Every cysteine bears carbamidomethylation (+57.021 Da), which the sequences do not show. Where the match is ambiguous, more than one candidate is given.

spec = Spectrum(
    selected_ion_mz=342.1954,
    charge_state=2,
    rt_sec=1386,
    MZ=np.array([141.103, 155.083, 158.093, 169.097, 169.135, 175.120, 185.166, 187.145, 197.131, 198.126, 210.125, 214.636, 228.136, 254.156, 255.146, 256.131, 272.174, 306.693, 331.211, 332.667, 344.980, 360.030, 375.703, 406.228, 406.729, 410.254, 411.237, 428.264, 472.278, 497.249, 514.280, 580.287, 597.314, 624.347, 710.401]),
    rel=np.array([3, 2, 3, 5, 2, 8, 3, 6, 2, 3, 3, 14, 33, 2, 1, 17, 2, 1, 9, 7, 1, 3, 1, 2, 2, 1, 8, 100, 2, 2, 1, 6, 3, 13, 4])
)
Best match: SAPVGPR
Probability correct: 0.30
Observed mass: 682.376 Da
Marked peaks:
internal AP-CO: 141.103
internal GP: 155.083
y1-NH3: 158.093
internal AP: 169.097
internal PV-CO: 169.135
y1: 175.120
internal PV: 197.131
y4(2+): 214.636
a3: 228.136
y2-NH3: 255.146
b3: 256.131
y2: 272.174
y4-H2O: 410.254
y4-NH3: 411.237
y4: 428.264

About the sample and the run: The sample analysed here came from Homo sapiens. The sample was digested using trypsin.